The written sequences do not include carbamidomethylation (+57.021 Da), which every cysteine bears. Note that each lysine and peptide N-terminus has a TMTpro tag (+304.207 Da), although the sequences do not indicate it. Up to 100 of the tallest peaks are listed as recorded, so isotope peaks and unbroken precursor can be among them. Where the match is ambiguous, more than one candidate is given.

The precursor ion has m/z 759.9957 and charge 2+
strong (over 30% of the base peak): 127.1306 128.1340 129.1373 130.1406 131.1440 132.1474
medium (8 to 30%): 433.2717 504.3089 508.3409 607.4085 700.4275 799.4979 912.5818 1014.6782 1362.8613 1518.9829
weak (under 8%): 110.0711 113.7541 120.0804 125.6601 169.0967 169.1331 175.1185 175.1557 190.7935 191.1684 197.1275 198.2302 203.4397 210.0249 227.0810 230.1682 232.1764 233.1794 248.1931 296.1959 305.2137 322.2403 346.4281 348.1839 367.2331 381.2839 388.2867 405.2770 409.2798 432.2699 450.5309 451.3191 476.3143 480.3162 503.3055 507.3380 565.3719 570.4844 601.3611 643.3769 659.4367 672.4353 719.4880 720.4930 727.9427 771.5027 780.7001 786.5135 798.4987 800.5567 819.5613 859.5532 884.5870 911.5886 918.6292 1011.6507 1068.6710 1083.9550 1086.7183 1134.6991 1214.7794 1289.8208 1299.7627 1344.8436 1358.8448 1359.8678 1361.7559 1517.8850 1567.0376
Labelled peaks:
m/z 127.1306: reporter
m/z 128.1340: reporter
m/z 129.1373: reporter
m/z 130.1406: reporter
m/z 131.1440: reporter
m/z 132.1474: reporter
m/z 169.0967: internal AP
m/z 169.1331: internal PV-CO
m/z 197.1275: internal PV
m/z 296.1959: internal PVV
m/z 305.2137: cleaved tag
m/z 367.2331: internal APVV
m/z 405.2770: a1
m/z 409.2798: internal PVVL
m/z 433.2717: b1
m/z 451.3191: y1
m/z 476.3143: a2
m/z 504.3089: b2
m/z 508.3409: y2
m/z 565.3719: internal PVVLVG
m/z 601.3611: b3
m/z 607.4085: y3
m/z 672.4353: a4
m/z 700.4275: b4
m/z 720.4930: y4
m/z 771.5027: a5
m/z 799.4979: b5
m/z 819.5613: y5
m/z 884.5870: a6
m/z 912.5818: b6
m/z 918.6292: y6
m/z 1011.6507: b7
m/z 1068.6710: b8
m/z 1086.7183: y8
m/z 1518.9829: precursor
Best candidate: QAPVVLVGK
Confidence: firm, 99%
Chemical formula: C58[13C]14H125N13[15N]4O17
Monoisotopic mass: 1517.9790 Da
Backbone bonds with an ion: 8 of 8
Neutral mass: 1517.977 Da
Residues the ladder does not order: none

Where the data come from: Enzymatic digestion was performed using trypsin. MS/MS acquired on Orbitrap Exploris 480. Peaks come from MaxQuant's processed lists, in which most multiply charged fragments are given as 1+.